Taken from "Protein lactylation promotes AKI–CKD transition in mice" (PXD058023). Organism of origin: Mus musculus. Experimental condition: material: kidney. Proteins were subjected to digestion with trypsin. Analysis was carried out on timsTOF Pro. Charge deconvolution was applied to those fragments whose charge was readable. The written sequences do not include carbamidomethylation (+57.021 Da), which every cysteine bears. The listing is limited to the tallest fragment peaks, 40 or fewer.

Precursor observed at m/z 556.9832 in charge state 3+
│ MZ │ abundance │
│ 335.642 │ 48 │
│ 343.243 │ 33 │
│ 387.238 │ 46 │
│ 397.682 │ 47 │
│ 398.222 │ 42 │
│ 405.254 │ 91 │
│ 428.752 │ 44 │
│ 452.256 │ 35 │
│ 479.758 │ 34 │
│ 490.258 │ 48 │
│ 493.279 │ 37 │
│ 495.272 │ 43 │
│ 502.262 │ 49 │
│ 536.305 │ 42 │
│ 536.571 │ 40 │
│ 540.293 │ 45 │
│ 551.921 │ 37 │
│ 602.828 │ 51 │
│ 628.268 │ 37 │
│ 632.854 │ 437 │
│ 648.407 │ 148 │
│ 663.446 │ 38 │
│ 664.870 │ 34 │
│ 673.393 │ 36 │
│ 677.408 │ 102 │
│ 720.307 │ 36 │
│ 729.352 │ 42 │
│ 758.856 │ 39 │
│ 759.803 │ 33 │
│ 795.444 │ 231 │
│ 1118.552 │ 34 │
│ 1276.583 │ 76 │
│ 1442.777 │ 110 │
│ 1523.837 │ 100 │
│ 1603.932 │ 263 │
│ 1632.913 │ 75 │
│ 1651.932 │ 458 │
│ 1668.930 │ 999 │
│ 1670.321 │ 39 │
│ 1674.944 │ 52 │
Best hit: KYIPGTK[hydroxyisobutyryl]M[Oxidation]IFAGIK (prob. 0.40)
Observed mass: 1667.928 Da
Peak identities: prec+ = 1668.93, y11++ = 632.85, y7+ = 795.44, y6+ = 648.41, y13-NH3+ = 1523.84, b3+ = 405.25, b8-H2O++ = 502.26, b3-H2O+ = 387.24, b7-H2O++ = 428.75, y7++ = 398.22